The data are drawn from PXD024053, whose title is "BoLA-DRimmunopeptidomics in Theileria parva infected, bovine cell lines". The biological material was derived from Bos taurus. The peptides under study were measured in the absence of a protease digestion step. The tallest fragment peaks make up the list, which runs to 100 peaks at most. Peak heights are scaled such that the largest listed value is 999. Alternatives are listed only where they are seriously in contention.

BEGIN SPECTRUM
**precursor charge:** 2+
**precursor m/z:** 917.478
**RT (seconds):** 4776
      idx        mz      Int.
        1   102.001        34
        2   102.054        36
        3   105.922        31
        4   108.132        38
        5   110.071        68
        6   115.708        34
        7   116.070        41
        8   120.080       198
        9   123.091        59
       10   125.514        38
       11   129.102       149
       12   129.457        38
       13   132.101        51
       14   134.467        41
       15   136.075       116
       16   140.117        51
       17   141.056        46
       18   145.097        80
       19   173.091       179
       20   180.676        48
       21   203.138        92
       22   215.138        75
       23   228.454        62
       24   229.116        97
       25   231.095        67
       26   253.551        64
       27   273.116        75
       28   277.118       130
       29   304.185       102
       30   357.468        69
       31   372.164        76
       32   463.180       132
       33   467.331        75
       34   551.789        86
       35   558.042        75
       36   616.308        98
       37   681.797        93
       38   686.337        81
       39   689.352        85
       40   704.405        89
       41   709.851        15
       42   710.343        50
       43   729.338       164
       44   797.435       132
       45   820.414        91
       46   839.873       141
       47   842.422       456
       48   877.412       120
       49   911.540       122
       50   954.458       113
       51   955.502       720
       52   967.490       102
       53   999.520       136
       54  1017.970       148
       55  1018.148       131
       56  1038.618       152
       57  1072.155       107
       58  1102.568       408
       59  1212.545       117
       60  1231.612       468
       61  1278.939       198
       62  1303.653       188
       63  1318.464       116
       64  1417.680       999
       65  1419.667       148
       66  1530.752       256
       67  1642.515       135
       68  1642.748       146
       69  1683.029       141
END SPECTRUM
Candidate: KPEDSTALLFEADITAL
Chance of being right: 0.99
Modified residues: none
Elemental formula: C82H132N18O29
Monoisotopic mass: 1832.9408 Da
Explained intensity: 52%
Bond coverage: 9 of 16
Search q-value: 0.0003
Protein match: Nuclear receptor coactivator 4 (NCOA4, A0A3Q1M777)
Taxon: Bos taurus
Observed mass: 1832.941 Da
What each peak is: 132.101 (y1), 203.138 (y2), 304.185 (y3), 729.338 (b7), 842.422 (b8), 955.502 (b9), 1102.568 (b10), 551.789 (b10^2), 1231.612 (b11), 616.308 (b11^2), 1417.680 (b13), 1530.752 (b14), 145.097 (int. TA-CO), 173.091 (int. TA), 215.138 (int. IT), 229.116 (int. DI), 277.118 (int. FE), 463.180 (int. FEAD), 102.054 (imm E), 120.080 (imm F)